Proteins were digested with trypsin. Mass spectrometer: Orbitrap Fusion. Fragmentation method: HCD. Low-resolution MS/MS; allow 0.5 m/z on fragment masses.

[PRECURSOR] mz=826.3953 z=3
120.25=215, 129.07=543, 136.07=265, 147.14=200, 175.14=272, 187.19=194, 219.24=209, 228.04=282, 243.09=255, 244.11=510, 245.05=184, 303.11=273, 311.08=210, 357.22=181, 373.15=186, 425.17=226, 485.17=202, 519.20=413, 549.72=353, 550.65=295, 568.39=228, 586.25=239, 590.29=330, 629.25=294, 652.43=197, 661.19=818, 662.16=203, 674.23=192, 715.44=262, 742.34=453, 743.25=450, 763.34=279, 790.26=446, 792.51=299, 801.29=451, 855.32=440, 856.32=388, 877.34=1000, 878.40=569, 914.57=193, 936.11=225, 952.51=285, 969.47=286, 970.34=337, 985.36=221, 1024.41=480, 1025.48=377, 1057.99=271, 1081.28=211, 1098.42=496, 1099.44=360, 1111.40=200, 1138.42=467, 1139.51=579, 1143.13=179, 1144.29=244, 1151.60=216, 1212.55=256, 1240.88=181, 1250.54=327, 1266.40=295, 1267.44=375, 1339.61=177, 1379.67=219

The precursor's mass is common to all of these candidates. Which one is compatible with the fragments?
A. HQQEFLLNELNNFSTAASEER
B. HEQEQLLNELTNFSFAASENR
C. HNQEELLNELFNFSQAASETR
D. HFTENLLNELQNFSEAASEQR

D, i.e. HFTENLLNELQNFSEAASEQR.

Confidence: confident
Fragment matches:
ion	m/z
y1	175.14
y2	303.11
y4	519.20
y5	590.29
y6	661.19
y7	790.26
y8	877.34
y9	1024.41
y10	1138.42
y11	1266.40
y12	1379.67
b5	629.25
b6	742.34
b7	855.32
b8	969.47
b8++	485.17
b9	1098.42
b9++	549.72
b11	1339.61
b13++	801.29
b20-H2O++	1143.13
y6 M+1	662.16
y8 M+1	878.40
y9 M+1	1025.48
b9 M+1	1099.44